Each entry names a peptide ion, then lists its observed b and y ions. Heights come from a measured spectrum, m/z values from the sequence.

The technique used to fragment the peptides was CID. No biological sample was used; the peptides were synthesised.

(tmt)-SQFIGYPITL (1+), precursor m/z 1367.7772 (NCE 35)
- 445.2608;5 "b2"
- 592.3292;16 "b3"
- 705.4133;26 "b4"
- 762.4348;36 "b5"
- 925.4981;100 "b6"
- 1022.5508;3 "b7"
- 1135.6349;24 "b8"
- 1236.6826;19 "b9"

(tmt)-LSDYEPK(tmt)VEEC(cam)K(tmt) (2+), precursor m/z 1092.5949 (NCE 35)
- 343.2543;5 "b1"
- 376.2757;5 "y1"
- 430.2863;7 "b2"
- 536.3064;19 "y2"
- 545.3132;70 "b3"
- 646.3685;2 "b7++"
- 665.3490;21 "y3"
- 674.3890;68 "y7++"
- 695.9028;1 "b8++"
- 708.3766;13 "b4"
- 738.9103;2 "y8++"
- 760.4241;5 "b9++"
- 794.3916;21 "y4"
- 820.4419;89 "y9++"
- 824.9454;9 "b10++"
- 837.4192;77 "b5"
- 877.9554;8 "y10++"
- 893.4600;17 "y5"
- 904.9607;4 "b11++"
- 921.4714;21 "y11++"
- 934.4719;2 "b6"
- 1250.7179;4 "y6"
- 1291.7299;13 "b7"
- 1347.7706;100 "y7"
- 1390.7982;12 "b8"
- 1476.8132;10 "y8"
- 1519.8408;17 "b9"
- 1639.8766;48 "y9"
- 1648.8834;11 "b10"
- 1754.9036;5 "y10"
- 1808.9141;2 "b11"
- 1841.9355;8 "y11"

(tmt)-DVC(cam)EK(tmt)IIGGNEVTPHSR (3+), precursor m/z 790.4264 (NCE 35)
- 345.1971;14 "b1"
- 496.2627;29 "y4"
- 545.8020;57 "b5++"
- 597.3104;14 "y5"
- 602.3440;79 "b6++"
- 658.8860;100 "b7++"
- 687.3968;36 "b8++"
- 696.3787;21 "y6"
- 715.9075;29 "b9++"
- 733.3388;21 "b4"
- 772.9290;43 "b10++"
- 818.9703;36 "y13++"
- 837.4503;64 "b11++"
- 883.4915;7 "y14++"
- 886.9845;21 "b12++"
- 937.5083;57 "b13++"
- 939.4643;7 "y8"
- 963.5069;21 "y15++"
- 996.4857;14 "y9"
- 1013.0411;29 "y16++"
- 1053.5072;57 "y10"
- 1054.5642;36 "b15++"
- 1090.5967;7 "b5"
- 1098.0802;21 "b16++"
- 1166.5913;29 "y11"
- 1203.6808;7 "b6"
- 1279.6753;14 "y12"

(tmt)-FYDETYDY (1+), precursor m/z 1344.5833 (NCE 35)
- 540.3019;5 "b2"
- 655.3289;38 "b3"
- 784.3715;17 "b4"
- 885.4192;20 "b5"
- 1048.4825;18 "b6"
- 1163.5094;100 "b7"

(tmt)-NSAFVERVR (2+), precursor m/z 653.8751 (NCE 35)
- 274.1874;22 "y2"
- 344.2131;22 "b1"
- 403.2376;12 "y6++"
- 430.2885;50 "y3"
- 431.2452;28 "b2"
- 482.2722;6 "y8++"
- 502.2823;38 "b3"
- 517.2850;100 "b7++"
- 559.3311;12 "y4"
- 566.8193;78 "b8++"
- 748.4191;31 "b5"
- 805.4679;16 "y6"
- 876.5050;19 "y7"
- 877.4617;97 "b6"
- 963.5370;19 "y8"
- 1033.5629;16 "b7"
- 1132.6312;50 "b8"

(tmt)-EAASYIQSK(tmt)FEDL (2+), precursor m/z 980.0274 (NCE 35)
- 359.2128;5 "b1"
- 430.2499;5 "b2"
- 501.2870;5 "b3"
- 588.3190;5 "b4"
- 686.3715;1 "y9++"
- 718.9111;12 "b9++"
- 751.3824;8 "b5"
- 792.4453;11 "b10++"
- 856.9666;25 "b11++"
- 864.4664;10 "b6"
- 880.4977;4 "y5"
- 914.4801;100 "b12++"
- 967.5298;5 "y6"
- 992.5250;4 "b7"
- 1079.5570;4 "b8"
- 1095.5884;6 "y7"
- 1208.6724;7 "y8"
- 1371.7357;4 "y9"
- 1458.7678;6 "y10"
- 1529.8049;3 "y11"
- 1600.8420;4 "y12"